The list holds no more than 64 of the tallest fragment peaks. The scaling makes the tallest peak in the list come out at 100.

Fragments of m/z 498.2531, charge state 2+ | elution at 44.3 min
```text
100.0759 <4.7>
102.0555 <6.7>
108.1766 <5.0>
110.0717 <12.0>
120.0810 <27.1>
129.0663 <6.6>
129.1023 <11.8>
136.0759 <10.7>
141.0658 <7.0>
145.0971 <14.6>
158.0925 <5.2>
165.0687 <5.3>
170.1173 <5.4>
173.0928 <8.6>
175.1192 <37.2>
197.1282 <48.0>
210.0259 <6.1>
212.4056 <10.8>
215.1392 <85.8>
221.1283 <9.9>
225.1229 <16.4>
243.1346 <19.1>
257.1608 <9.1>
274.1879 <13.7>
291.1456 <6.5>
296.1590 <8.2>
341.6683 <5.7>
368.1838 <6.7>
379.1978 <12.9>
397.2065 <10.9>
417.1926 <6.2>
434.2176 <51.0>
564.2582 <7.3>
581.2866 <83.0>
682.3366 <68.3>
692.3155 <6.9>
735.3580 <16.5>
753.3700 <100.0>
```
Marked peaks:
175.1192,y1
274.1879,y2
434.2176,y3
581.2866,y4
291.1456,y4^2+
682.3366,y5
341.6683,y5^2+
753.3700,y6
243.1346,b2
158.0925,y1-NH3
257.1608,y2-NH3
417.1926,y3-NH3
564.2582,y4-NH3
735.3580,y6-H2O
368.1838,y6-H2O^2+
225.1229,b2-H2O
296.1590,b3-H2O
397.2065,b4-H2O
102.0555,a1
215.1392,a2
145.0971,int. AT-CO
173.0928,int. AT
120.0810,imm(F)
Peptide: ELATFC[Carbamidomethyl]VR
Confidence: 0.99
Chemical formula: C43H70N12O13S
Calculated monoisotopic mass: 994.4906 Da
Error: +1.0 ppm
Backbone bonds with an ion: 6 of 7
Neutral mass: 994.492 Da

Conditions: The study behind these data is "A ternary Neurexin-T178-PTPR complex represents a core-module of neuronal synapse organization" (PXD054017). Organisms in this study: Mus musculus and Rattus norvegicus. Sample conditions: genotype: T178B knockdown (shRNA); treatment: affinity purification with anti-PTPRS; method: Q Exactive HF-X, HCD top25. Digestion: trypsin.